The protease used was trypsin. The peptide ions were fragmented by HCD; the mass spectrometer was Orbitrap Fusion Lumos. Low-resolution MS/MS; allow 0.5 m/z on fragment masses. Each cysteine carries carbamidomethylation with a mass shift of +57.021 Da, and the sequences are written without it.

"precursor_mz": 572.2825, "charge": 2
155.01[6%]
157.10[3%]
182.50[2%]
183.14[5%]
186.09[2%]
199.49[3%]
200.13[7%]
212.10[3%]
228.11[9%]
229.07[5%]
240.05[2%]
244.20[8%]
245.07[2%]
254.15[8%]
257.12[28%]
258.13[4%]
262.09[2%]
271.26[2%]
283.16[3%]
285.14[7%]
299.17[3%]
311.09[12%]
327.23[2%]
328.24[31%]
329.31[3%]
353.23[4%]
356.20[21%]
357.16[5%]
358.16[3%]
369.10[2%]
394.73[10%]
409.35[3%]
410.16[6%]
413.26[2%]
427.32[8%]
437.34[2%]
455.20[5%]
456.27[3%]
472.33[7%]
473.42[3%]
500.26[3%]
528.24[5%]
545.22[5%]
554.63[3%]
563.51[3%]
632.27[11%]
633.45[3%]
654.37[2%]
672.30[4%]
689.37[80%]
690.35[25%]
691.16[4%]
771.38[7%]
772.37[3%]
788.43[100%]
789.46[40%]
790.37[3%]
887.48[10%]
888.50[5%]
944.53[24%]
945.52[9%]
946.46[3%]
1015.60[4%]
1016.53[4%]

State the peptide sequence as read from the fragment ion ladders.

Charge 2+ and m/z 572.2825 put the neutral mass of the precursor at 1142.550 Da.

Reading the y ions from the C-terminus, with water plus a proton (19.018) as the start:
y2 244.20: +225.18 = a gap that could be K/Q + P
y4 472.33: +228.13 = a gap that could be D + L/I, or E + V, or M + P, or N + N
y5 632.27: +159.94 = C(+57.02)
y6 689.37: +57.10 = G
y7 788.43: +99.06 = V
y8 887.48: +99.05 = V
y9 944.53: +57.05 = G
y10 1015.60: +71.07 = A
From the last y ion up to MH+: 127.96 = a gap that could be K/Q, or A + G

b ions read from the N-terminal end; the starting point is a proton (1.007):
b? 200.13: +199.12 = a gap that could be A + K/Q
b? 257.12: +56.99 = G
b? 356.20: +99.08 = V

So far the sequence reads [gap 127.96]AGVVGC[gap 228.13][gap 225.18], with masses in place of the unread parts.

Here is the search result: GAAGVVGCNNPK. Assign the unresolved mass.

The gap of 127.96 is GA, calculated 128.059.
The gap of 228.13 is NN, calculated 228.086.
The gap of 225.18 is PK, calculated 225.148.
Total: 1142.550 Da calculated, 1142.550 Da from the precursor.

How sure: very strong
Peak identities: b3 (200.13), y2 (244.20), b4 (257.12), a5 (328.24), b5 (356.20), b5 13C (357.16), y7 2+ (394.73), a6 (427.32), b6-H2O (437.34), y4 (472.33), y4 13C (473.42), y5 (632.27), y5 13C (633.45), b8-H2O (654.37), y6 (689.37), y6 13C (690.35), y7-NH3 (771.38), y7-NH3 13C (772.37), y7 (788.43), y7 13C (789.46), y8 (887.48), y8 13C (888.50), y9 (944.53), y9 13C (945.52), y10 (1015.60)